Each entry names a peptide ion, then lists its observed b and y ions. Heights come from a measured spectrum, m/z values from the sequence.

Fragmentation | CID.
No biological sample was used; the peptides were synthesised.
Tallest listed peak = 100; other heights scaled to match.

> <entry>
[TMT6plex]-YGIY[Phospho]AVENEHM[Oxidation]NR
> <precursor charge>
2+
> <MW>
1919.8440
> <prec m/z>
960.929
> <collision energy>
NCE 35
289.1619 (5) (y2)
393.2336 (44) (b1)
408.6745 (6) (y6(2+))
436.1973 (4) (y3)
450.2550 (40) (b2)
473.1958 (16) (y7(2+))
522.7300 (3) (y8(2+))
558.2485 (3) (y9(2+))
563.3391 (38) (b3)
573.2562 (60) (y4)
679.7634 (3) (y10(2+))
702.2988 (32) (y5)
736.3054 (6) (y11(2+))
743.3343 (10) (b10(2+))
764.8162 (15) (y12(2+))
806.3687 (23) (b4)
816.3417 (76) (y6)
877.4058 (40) (b5)
945.3843 (40) (y7)
976.4742 (37) (b6)
1044.4528 (37) (y8)
1105.5168 (100) (b7)
1115.4899 (18) (y9)
1219.5598 (35) (b8)
1348.6024 (84) (b9)
1358.5195 (27) (y10)
1471.6035 (15) (y11)
1485.6613 (27) (b10)
1528.6250 (26) (y12)
1632.6967 (3) (b11)
1746.7396 (11) (b12)
//

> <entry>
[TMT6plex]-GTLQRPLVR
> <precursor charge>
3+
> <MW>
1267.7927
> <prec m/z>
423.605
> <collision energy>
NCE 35
175.1190 (28) (y1)
194.1394 (1) (y3(2+))
242.6657 (10) (y4(2+))
274.1874 (5) (y2)
287.1917 (1) (b1)
320.7163 (3) (y5(2+))
384.7456 (4) (y6(2+))
387.2714 (7) (y3)
388.2393 (20) (b2)
393.2452 (59) (b5(2+))
441.2876 (4) (y7(2+))
441.7716 (1) (b6(2+))
484.3242 (94) (y4)
491.8115 (1) (y8(2+))
498.3136 (51) (b7(2+))
501.3234 (36) (b3)
547.8478 (100) (b8(2+))
629.3820 (10) (b4)
768.4839 (5) (y6)
//

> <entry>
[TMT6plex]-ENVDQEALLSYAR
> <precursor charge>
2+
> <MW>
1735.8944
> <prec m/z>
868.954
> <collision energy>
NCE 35
359.2128 (12) (b1)
409.2194 (2) (y3)
473.2557 (19) (b2)
496.2514 (9) (y4)
572.3242 (14) (b3)
609.3355 (9) (y5)
687.3511 (100) (b4)
722.4196 (6) (y6)
793.4567 (30) (y7)
815.4097 (14) (b5)
922.4993 (7) (y8)
944.4523 (20) (b6)
1015.4894 (22) (b7)
1050.5579 (91) (y9)
1128.5735 (22) (b8)
1165.5848 (23) (y10)
1241.6575 (16) (b9)
1264.6532 (8) (y11)
1328.6896 (5) (b10)
1378.6962 (20) (y12)
1491.7528 (1) (b11)
1562.7899 (8) (b12)
//

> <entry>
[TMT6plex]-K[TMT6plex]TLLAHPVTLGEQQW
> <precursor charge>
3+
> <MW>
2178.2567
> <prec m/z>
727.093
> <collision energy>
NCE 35
333.1557 (5) (y2)
457.8256 (2) (b4(2+))
493.3441 (7) (b5(2+))
561.8736 (41) (b6(2+))
610.4000 (9) (b7(2+))
647.2784 (5) (y5)
688.4758 (2) (b2)
710.4580 (14) (b9(2+))
760.3624 (2) (y6)
767.0001 (20) (b10(2+))
795.5108 (16) (b11(2+))
860.0321 (68) (b12(2+))
861.4101 (11) (y7)
914.6439 (2) (b4)
924.0614 (100) (b13(2+))
985.6810 (5) (b5)
988.0907 (48) (b14(2+))
1057.5312 (7) (y9)
1122.7400 (5) (b6)
//

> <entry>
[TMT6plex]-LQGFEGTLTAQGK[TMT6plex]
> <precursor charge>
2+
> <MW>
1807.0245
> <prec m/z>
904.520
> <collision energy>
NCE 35
343.2543 (33) (b1)
376.2757 (17) (y1)
433.2972 (47) (y2)
471.3128 (41) (b2)
528.3343 (25) (b3)
561.3558 (39) (y3)
632.3929 (50) (y4)
675.4027 (36) (b4)
733.4406 (68) (y5)
804.4453 (90) (b5)
846.5247 (33) (y6)
861.4668 (19) (b6)
947.5723 (17) (y7)
962.5145 (34) (b7)
1004.5938 (100) (y8)
1075.5985 (30) (b8)
1133.6364 (45) (y9)
1176.6462 (32) (b9)
1247.6833 (20) (b10)
1280.7048 (20) (y10)
1337.7262 (60) (y11)
1375.7419 (32) (b11)
1432.7633 (11) (b12)
1465.7848 (35) (y12)
//

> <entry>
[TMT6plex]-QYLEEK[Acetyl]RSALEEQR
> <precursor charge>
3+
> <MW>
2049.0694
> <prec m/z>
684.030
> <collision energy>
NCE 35
303.1775 (46) (y2)
358.2288 (10) (b1)
432.2201 (15) (y3)
494.7621 (1) (y8(2+))
521.2921 (11) (b2)
561.2627 (7) (y4)
579.8149 (75) (y9(2+))
609.8376 (13) (b7(2+))
634.3762 (13) (b3)
644.3362 (22) (y10(2+))
653.3536 (5) (b8(2+))
674.3468 (6) (y5)
688.8722 (7) (b9(2+))
708.8575 (3) (y11(2+))
745.3839 (36) (y6)
763.4188 (34) (b4)
765.3995 (9) (y12(2+))
809.9355 (48) (b11(2+))
832.4159 (23) (y7)
846.9312 (13) (y13(2+))
874.4568 (100) (b12(2+))
892.4614 (55) (b5)
938.4861 (38) (b13(2+))
1062.5669 (5) (b6)
//

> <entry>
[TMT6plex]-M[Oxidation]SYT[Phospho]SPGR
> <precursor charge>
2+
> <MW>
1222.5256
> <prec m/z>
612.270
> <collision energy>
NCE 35
175.1190 (3) (y1)
232.1404 (3) (y2)
329.1932 (29) (y3)
377.2056 (5) (b1)
380.6549 (1) (y6(2+))
416.2252 (100) (y4)
464.2376 (3) (b2)
597.2392 (5) (y5)
627.3010 (4) (b3)
808.3150 (7) (b4)
847.3346 (3) (y7)
895.3470 (4) (b5)
992.3998 (3) (b6)
1049.4213 (1) (b7)
//

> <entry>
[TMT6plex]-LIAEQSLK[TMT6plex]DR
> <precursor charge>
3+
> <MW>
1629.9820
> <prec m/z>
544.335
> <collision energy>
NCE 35
175.1190 (9) (y1)
343.2543 (6) (b1)
380.7476 (1) (y4(2+))
424.2636 (2) (y5(2+))
456.3383 (7) (b2)
488.2929 (27) (y6(2+))
527.3754 (8) (b3)
588.3327 (6) (y8(2+))
644.8748 (14) (y9(2+))
656.4180 (17) (b4)
671.4290 (8) (b8(2+))
728.9424 (100) (b9(2+))
784.4766 (3) (b5)
871.5087 (2) (b6)
//

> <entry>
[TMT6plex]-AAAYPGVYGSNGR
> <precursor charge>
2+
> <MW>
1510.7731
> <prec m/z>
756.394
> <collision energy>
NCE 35
301.2073 (16) (b1)
372.2444 (25) (b2)
376.6879 (2) (y7(2+))
443.2816 (51) (b3)
490.2368 (5) (y5)
606.3448 (64) (b4)
653.3002 (9) (y6)
703.3976 (2) (b5)
760.4191 (5) (b6)
809.3900 (6) (y8)
859.4875 (19) (b7)
906.4428 (100) (y9)
1022.5508 (11) (b8)
1069.5061 (28) (y10)
1079.5723 (3) (b9)
1140.5432 (22) (y11)
1166.6044 (2) (b10)
1211.5803 (24) (y12)
1280.6472 (2) (b11)
1337.6687 (3) (b12)
//

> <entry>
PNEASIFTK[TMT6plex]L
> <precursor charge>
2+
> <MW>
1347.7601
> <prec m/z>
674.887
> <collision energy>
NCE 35
212.1030 (7) (b2)
341.1456 (18) (b3)
412.1827 (34) (b4)
489.3598 (27) (y2)
499.2147 (10) (b5)
504.8182 (2) (y7(2+))
590.4075 (47) (y3)
609.3400 (98) (b9(2+))
612.2988 (21) (b6)
626.3610 (2) (y9(2+))
737.4759 (100) (y4)
759.3672 (12) (b7)
850.5599 (21) (y5)
860.4149 (6) (b8)
937.5920 (36) (y6)
1008.6291 (16) (y7)
1137.6716 (9) (y8)
//

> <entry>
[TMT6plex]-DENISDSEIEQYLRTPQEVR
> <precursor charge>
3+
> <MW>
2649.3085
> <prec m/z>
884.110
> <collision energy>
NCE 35
274.1874 (14) (y2)
345.1971 (9) (b1)
403.2299 (1) (y3)
474.2397 (7) (b2)
581.3224 (2) (y9(2+))
588.2827 (16) (b3)
628.3413 (16) (y5)
645.3517 (25) (y10(2+))
701.3668 (17) (b4)
709.8730 (2) (y11(2+))
729.3890 (14) (y6)
766.4150 (29) (y12(2+))
788.3987 (7) (b5)
830.9363 (3) (y13(2+))
874.4523 (33) (y14(2+))
885.4901 (1) (y7)
903.4257 (48) (b6)
931.9658 (3) (y15(2+))
961.4706 (18) (b14(2+))
975.4818 (12) (y16(2+))
990.4578 (10) (b7)
998.5742 (7) (y8)
1011.9945 (11) (b15(2+))
1032.0238 (7) (y17(2+))
1089.0453 (17) (y18(2+))
1119.5004 (25) (b8)
1124.5502 (14) (b17(2+))
1153.5665 (22) (y19(2+))
1189.0715 (100) (b18(2+))
1232.5844 (8) (b9)
1238.6057 (15) (b19(2+))
1289.6960 (1) (y10)
1361.6270 (12) (b10)
1489.6855 (3) (b11)
1652.7489 (1) (b12)
//

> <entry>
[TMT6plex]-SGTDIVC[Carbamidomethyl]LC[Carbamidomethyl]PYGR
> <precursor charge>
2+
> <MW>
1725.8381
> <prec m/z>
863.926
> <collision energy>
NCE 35
317.2022 (5) (b1)
374.2237 (3) (b2)
475.2714 (15) (b3)
492.2565 (16) (y4)
590.2983 (100) (b4)
652.2872 (13) (y5)
703.3824 (26) (b5)
705.8289 (4) (y12(2+))
765.3712 (9) (y6)
802.4508 (28) (b6)
925.4019 (25) (y7)
962.4814 (16) (b7)
1024.4703 (26) (y8)
1075.5656 (18) (b8)
1137.5543 (93) (y9)
1235.5962 (26) (b9)
1252.5813 (9) (y10)
1353.6290 (4) (y11)
1410.6504 (11) (y12)
1495.7123 (1) (b11)
1552.7338 (6) (b12)
//

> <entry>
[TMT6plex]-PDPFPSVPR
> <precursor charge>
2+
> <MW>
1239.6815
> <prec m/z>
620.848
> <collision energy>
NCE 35
272.1717 (9) (y2)
442.2499 (79) (b2)
555.3250 (3) (y5)
686.3711 (3) (b4)
799.4461 (100) (y7)
870.4559 (1) (b6)
969.5243 (5) (b7)
//

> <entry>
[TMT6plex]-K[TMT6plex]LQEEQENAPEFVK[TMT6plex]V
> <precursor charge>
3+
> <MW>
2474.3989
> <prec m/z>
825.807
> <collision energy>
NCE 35
350.7597 (1) (b2(2+))
414.7890 (4) (b3(2+))
474.2918 (8) (y6(2+))
475.3441 (15) (y2)
479.3103 (8) (b4(2+))
509.8104 (1) (y7(2+))
543.8316 (13) (b5(2+))
574.4125 (9) (y3)
587.4281 (3) (b1)
607.8609 (12) (b6(2+))
672.3822 (42) (b7(2+))
700.5121 (2) (b2)
721.4810 (22) (y4)
729.4036 (64) (b8(2+))
764.9222 (100) (b9(2+))
813.4486 (2) (b10(2+))
828.5707 (2) (b3)
850.5236 (6) (y5)
877.9699 (12) (b11(2+))
947.5764 (92) (y6)
951.5041 (8) (b12(2+))
957.6133 (3) (b4)
1001.0383 (8) (b13(2+))
1018.6135 (13) (y7)
1086.6559 (4) (b5)
1132.6564 (10) (y8)
1214.7145 (3) (b6)
1261.6990 (3) (y9)
1343.7571 (2) (b7)
1389.7576 (1) (y10)
1457.8000 (2) (b8)
1528.8372 (8) (b9)
//